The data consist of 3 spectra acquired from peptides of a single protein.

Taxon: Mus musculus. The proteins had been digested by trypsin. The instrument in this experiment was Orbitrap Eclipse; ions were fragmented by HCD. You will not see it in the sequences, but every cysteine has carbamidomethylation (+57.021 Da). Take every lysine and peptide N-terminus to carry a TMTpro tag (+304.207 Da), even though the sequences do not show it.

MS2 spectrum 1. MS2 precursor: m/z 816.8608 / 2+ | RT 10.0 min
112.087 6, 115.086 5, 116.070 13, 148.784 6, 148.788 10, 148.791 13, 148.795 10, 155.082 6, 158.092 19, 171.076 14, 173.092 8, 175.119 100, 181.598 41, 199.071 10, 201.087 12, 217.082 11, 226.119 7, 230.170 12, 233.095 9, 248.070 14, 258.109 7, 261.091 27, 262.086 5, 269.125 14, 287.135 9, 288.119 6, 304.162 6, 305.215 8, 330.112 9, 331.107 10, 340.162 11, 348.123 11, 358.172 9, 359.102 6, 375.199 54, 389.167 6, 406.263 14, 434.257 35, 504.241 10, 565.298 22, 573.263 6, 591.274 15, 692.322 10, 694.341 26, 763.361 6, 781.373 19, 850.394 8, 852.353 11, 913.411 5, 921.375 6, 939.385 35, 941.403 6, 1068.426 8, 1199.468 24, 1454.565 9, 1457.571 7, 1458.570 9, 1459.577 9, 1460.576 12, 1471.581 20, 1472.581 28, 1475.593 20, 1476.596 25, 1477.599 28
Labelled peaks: 112.087 -> Imm-R-NH3, 158.092 -> y1-NH3, 173.092 -> int. EA-CO, 175.119 -> y1, 199.071 -> int. ES-H2O, 201.087 -> int. EA, 217.082 -> int. ES, 233.095 -> int. ME-CO, 248.070 -> int. SC, 261.091 -> int. ME, 262.086 -> int. CT, 287.135 -> y2-NH3, 288.119 -> int. SEA, 304.162 -> y2, 305.215 -> cleaved tag, 330.112 -> int. MES-H2O, 348.123 -> int. MES, 358.172 -> y3-NH3, 375.199 -> y3, 389.167 -> int. TSEA, 406.263 -> a1, 434.257 -> b1, 504.241 -> y4, 565.298 -> b2, 573.263 -> y5-H2O, 591.274 -> y5, 692.322 -> y6, 694.341 -> b3, 763.361 -> b4-H2O, 781.373 -> b4, 852.353 -> y7, 913.411 -> a5, 921.375 -> y8-H2O, 939.385 -> y8, 941.403 -> b5, 1068.426 -> y9, 1199.468 -> y10
Possible sequences:
  EMESCTSEAER (prob. 0.99)

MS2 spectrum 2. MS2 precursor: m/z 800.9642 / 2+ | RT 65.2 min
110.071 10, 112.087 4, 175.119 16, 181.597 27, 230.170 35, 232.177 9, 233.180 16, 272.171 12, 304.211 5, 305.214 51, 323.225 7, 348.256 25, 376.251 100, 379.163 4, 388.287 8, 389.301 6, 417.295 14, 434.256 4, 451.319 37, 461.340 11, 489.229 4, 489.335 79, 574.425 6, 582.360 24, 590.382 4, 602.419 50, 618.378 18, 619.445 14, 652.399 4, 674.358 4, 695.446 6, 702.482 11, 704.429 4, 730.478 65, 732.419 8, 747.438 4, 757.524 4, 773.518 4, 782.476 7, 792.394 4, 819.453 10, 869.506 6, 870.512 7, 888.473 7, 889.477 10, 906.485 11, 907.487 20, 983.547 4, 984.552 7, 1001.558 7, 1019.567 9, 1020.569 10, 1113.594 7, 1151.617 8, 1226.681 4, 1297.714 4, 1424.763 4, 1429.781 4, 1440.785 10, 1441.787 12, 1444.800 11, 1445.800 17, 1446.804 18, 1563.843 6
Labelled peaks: 305.214 -> cleaved tag, 348.256 -> a1, 376.251 -> b1, 451.319 -> y1, 461.340 -> a2, 489.335 -> b2, 582.360 -> y2, 590.382 -> a3, 618.378 -> b3, 695.446 -> y3, 704.429 -> a4, 732.419 -> b4, 782.476 -> y4, 819.453 -> b5, 869.506 -> y5, 888.473 -> b6-H2O, 906.485 -> b6, 983.547 -> y6, 1001.558 -> b7-H2O, 1019.567 -> b7, 1020.569 -> b7 isotope
Possible sequences:
  ALENSSIMK (prob. 0.99)

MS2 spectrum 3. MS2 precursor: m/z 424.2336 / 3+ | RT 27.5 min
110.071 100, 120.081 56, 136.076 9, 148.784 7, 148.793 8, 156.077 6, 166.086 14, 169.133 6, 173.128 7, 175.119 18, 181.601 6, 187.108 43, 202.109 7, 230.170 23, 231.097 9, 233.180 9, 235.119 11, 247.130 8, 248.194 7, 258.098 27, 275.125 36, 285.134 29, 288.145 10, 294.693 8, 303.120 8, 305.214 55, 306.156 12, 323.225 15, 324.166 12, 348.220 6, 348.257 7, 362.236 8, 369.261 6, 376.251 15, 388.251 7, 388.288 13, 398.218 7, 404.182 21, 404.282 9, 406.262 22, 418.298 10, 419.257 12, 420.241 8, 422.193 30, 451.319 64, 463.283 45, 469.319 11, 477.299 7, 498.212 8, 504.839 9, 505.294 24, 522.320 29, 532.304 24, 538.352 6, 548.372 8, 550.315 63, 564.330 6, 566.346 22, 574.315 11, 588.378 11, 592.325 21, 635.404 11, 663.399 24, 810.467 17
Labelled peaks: 110.071 -> Imm-H, 120.081 -> Imm-F, 187.108 -> y2, 305.214 -> cleaved tag, 306.156 -> y3-H2O, 324.166 -> y3, 398.218 -> int. LFH, 406.262 -> b1, 422.193 -> int. FHH, 463.283 -> b2, 522.320 -> a3, 532.304 -> b3-H2O, 550.315 -> b3, 635.404 -> a4, 663.399 -> b4, 810.467 -> b5
Possible sequences:
  TGSLFHHPA (prob. 0.99)

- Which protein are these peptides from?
  Proline dehydrogenase 1, mitochondrial (Prodh, Q9WU79).

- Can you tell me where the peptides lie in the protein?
  EMESCTSEAER (158-168), ALENSSIMK (564-572), TGSLFHHPA (591-599).

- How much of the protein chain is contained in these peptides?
  Coverage by residue: 29 of 599 (5%).